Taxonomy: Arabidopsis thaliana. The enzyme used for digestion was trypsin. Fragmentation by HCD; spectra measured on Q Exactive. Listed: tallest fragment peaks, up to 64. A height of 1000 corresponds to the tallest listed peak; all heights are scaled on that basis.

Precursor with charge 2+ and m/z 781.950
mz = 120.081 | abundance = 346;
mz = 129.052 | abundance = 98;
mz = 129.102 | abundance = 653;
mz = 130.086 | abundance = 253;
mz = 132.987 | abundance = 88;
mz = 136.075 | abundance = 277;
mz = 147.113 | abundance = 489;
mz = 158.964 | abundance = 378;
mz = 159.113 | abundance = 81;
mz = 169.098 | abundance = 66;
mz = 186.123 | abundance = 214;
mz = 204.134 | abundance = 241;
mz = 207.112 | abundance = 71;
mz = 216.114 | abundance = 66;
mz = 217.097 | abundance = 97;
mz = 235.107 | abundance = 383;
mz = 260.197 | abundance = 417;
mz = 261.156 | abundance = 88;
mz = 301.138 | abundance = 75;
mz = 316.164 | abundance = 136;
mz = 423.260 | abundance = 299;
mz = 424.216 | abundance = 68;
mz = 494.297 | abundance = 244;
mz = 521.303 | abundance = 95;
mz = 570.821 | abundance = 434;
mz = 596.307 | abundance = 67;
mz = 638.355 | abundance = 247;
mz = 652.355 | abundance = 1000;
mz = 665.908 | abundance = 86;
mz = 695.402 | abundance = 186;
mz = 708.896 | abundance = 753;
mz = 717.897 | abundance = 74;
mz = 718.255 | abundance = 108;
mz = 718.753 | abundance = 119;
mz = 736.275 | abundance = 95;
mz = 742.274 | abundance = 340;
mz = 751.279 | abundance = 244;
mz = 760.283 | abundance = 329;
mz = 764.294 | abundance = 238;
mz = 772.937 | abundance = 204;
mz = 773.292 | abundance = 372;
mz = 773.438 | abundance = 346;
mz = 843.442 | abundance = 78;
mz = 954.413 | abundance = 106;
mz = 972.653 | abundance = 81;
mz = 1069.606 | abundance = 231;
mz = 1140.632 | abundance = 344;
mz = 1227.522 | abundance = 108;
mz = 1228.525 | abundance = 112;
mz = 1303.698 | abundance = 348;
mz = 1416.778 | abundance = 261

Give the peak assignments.
652.355 [b11++]; 708.896 [b12++]; 129.102 [y1-H2O+]; 147.113 [y1+]; 570.821 [b10++]; 260.197 [y2+]; 235.107 [int. AY]; 1303.698 [b11+]; 773.438 [prec-NH3++]; 1140.632 [b10+]; 423.260 [y3+]; 136.075 [immonium Y]; 1416.778 [b12+]; 130.086 [y1-NH3+]; 494.297 [y4+]; 1069.606 [b9+]; 186.123 [int. KG]; 772.937 [prec-H2O++]; 843.442 [b7+]; 717.897 [y12++]; 207.112 [int. AY-CO]

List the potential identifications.
- KKGEREDLIAYLK, 98%

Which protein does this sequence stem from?
Cytochrome c (CYCS, P62894, Bos taurus), residues 88 to 100.

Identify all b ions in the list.
b7, b9, b10, b11 and b12.

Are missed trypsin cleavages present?
3 in total, after K1, K2 and R5.

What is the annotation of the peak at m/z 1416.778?
Identity of m/z 1416.778: b12+ - the first 12 residues (KKGEREDLIAYL), charge 1+.